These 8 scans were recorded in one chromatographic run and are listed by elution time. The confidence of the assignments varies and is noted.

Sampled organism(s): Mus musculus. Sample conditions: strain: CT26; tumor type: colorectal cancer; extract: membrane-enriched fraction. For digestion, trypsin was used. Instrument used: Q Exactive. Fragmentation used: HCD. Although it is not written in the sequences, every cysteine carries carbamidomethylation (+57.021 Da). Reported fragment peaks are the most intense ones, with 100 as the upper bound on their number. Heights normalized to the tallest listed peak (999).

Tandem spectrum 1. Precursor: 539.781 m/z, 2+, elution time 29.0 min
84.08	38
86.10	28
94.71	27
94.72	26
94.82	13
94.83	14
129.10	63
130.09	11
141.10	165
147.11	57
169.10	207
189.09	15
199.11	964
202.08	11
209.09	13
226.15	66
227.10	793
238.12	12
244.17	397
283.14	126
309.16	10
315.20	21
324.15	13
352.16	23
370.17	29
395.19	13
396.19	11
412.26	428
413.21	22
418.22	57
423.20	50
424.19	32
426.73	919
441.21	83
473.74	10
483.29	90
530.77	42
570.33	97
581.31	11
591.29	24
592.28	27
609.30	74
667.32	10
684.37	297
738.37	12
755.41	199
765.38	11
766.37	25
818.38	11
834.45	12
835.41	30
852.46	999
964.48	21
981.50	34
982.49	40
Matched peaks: 147.11: y1 +K, 244.17: y2 +P, 315.20: y3 +A, 412.26: y4 +P, 483.29: y5 +A, 570.33: y6 +S, 684.37: y7 +N, 755.41: y8 +A, 852.46: y9 +P, 426.73: y9++, 981.50: y10 +E, 227.10: b2 +PE, 324.15: b3 +P, 395.19: b4 +A, 129.10: y1-H2O, 130.09: y1-NH3, 226.15: y2-H2O, 738.37: y8-NH3, 834.45: y9-H2O, 418.22: y9-NH3++, 209.09: b2-H2O, 199.11: a2, 530.77: precursor-H2O++, 141.10: int. PA-CO, 169.10: int. PA, 202.08: int. NS, 283.14: int. PAN, 370.17: int. PANS, 441.21: int. PANSA, 84.08: imm K-NH3, 982.49: y10 13C
Candidate: PEPANSAPAPK, likely

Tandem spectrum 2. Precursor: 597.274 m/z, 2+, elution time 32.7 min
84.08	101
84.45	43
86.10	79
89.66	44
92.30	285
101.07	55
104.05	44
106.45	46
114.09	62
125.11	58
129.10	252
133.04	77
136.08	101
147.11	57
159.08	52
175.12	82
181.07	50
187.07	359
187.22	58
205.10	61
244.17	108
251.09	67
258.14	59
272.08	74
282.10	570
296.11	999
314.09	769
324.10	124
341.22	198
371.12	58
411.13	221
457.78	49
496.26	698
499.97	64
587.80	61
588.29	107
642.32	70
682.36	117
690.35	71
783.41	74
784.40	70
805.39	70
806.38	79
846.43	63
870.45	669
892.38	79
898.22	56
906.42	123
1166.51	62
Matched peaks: 175.12: y1 +R, 496.26: y4 +PHS, 682.36: y6 +SV, 783.41: y7 +T, 870.45: y8 +S, 324.10: b2 +CY, 411.13: b3 +S, 133.04: a1, 296.11: a2, 136.08: imm Y
Candidate: CYSTSVPHSR, near certain
Modified residues: only the fixed ones
Formula: C49H76N16O17S
Bond coverage: 5 of 9

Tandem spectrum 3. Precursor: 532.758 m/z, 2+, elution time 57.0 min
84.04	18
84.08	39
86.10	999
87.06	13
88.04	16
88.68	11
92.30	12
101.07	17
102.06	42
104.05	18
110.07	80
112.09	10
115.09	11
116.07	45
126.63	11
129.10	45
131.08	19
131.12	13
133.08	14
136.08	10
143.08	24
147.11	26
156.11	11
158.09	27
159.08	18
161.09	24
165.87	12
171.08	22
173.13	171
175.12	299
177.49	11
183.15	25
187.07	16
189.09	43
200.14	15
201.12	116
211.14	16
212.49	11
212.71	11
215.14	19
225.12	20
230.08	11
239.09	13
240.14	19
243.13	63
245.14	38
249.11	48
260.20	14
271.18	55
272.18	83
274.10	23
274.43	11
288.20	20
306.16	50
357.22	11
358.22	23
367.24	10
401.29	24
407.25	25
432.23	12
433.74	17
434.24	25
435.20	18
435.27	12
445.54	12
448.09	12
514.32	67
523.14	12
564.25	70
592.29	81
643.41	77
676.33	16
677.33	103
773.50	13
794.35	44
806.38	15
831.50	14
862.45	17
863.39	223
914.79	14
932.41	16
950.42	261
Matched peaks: 175.12: y1 +R, 306.16: y2 +M, 435.20: y3 +E, 564.25: y4 +E, 677.33: y5 +L, 806.38: y6 +E, 863.39: y7 +G, 950.42: y8 +S, 201.12: b2 +IS, 158.09: y1-NH3, 932.41: y8-H2O, 240.14: b3-H2O, 173.13: a2, 159.08: int. GE-CO, 187.07: int. GE, 215.14: int. EL-CO, 225.12: int. EL-H2O, 243.13: int. EL, 274.10: int. SGE, 84.04: imm E-H2O, 86.10: imm L/I, 102.06: imm E, 104.05: imm M, 112.09: imm R-NH3
Candidate: ISGELEEMR isolated at M+1, near certain
Modified residues: none
Formula: C43H74N12O17S
Bond coverage: 8 of 8

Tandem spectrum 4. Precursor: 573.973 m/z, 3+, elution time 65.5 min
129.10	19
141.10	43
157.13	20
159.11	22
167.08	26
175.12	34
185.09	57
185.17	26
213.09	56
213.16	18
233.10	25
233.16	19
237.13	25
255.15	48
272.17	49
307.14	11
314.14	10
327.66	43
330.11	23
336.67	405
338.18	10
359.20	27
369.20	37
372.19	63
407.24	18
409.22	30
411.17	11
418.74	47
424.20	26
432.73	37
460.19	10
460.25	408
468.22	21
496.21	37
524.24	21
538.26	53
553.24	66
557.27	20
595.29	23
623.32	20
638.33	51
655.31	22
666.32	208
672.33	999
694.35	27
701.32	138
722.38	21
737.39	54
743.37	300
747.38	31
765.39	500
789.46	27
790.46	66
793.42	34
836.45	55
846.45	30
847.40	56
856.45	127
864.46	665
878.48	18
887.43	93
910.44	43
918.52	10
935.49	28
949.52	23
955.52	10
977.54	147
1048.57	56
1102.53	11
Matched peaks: 175.12: y1 +R, 272.17: y2 +P, 359.20: y3 +S, 460.25: y4 +T, 672.33: y6 +PD, 336.67: y6++, 743.37: y7 +A, 372.19: y7++, 856.45: y8 +I, 955.52: y9 +V, 496.21: b5, 553.24: b6 +G, 666.32: b7 +L, 765.39: b8 +V, 864.46: b9 +V, 432.73: b9++, 977.54: b10 +I, 1048.57: b11 +A, 255.15: y2-NH3, 557.27: y5-H2O, 655.31: y6-NH3, 327.66: y6-H2O++, 737.39: y14-NH3++, 747.38: b8-H2O, 846.45: b9-H2O, 468.22: a5, 638.33: a7, 167.08: int. SP-H2O, 185.09: int. SP, 185.17: int. LV-CO, 213.09: int. PD, 213.16: int. LV, 314.14: int. PDT, 407.24: int. HGLV
Candidate: AASEHGLVVIAPDTSPR, near certain
Modified residues: none
Formula: C74H122N22O25
Bond coverage: 11 of 16

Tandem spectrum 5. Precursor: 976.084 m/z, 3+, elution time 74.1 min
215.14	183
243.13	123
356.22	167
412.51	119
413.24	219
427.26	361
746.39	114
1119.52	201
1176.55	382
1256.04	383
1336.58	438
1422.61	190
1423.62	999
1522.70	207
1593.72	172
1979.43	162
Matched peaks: nothing assigned
Candidate: unknown

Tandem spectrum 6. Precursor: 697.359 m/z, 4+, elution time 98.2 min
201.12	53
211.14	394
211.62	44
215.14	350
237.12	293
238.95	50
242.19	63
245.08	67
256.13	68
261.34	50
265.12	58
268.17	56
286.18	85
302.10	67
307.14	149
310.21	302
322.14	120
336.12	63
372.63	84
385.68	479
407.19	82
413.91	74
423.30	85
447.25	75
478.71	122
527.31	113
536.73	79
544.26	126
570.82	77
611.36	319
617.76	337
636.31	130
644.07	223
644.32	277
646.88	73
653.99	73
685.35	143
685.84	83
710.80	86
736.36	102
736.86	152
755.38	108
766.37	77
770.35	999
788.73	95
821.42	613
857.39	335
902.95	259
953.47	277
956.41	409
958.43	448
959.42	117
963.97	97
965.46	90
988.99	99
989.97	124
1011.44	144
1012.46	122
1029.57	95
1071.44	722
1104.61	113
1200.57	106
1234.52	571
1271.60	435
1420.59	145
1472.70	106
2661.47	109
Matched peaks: 407.19: y3 +MEK, 544.26: y4 +H, 770.35: y6 +PE, 385.68: y6++, 956.41: y8 +GE, 478.71: y8++, 1071.44: y9 +N(deam), 1234.52: y10 +Y, 617.76: y10++, 1420.59: y12 +SV, 710.80: y12++, 1011.44: y18++, 215.14: b2 +LT, 268.17: int. VSV-H2O, 286.18: int. VSV, 302.10: int. N(deam)GE, 310.21: int. PLV, 336.12: int. YN(deam)G, 423.30: int. PLVL
Candidate: LTPLVLKPFGNSVSVYN(deam)GEPEHMEK, very likely
Modified residues: deamidation on N17
Formula: C126H196N30O39S
Bond coverage: 9 of 24

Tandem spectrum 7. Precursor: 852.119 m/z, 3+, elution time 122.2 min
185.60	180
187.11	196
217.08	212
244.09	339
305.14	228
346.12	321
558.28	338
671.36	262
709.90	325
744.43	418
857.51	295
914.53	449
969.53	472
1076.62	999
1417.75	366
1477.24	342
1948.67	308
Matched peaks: 744.43: y6, 857.51: y7 +L, 914.53: y8 +G, 217.08: b2 +SE, 346.12: b3 +E, 558.28: b5 +VL, 671.36: b6 +L
Candidate: SEEVLLLQDQINEQGLEIQNLK isolated at M+1, likely / SEEVLLLQDQIN(deam)EQGLEIQNLK, long shot

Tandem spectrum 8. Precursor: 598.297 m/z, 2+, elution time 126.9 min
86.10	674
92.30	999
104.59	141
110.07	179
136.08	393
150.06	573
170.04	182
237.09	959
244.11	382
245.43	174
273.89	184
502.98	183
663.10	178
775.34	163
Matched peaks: 150.06: y1 +M, 237.09: y2 +S, 244.11: b2 +GW, 86.10: imm L/I, 136.08: imm Y
Candidate: GWAPTLIGYSM, likely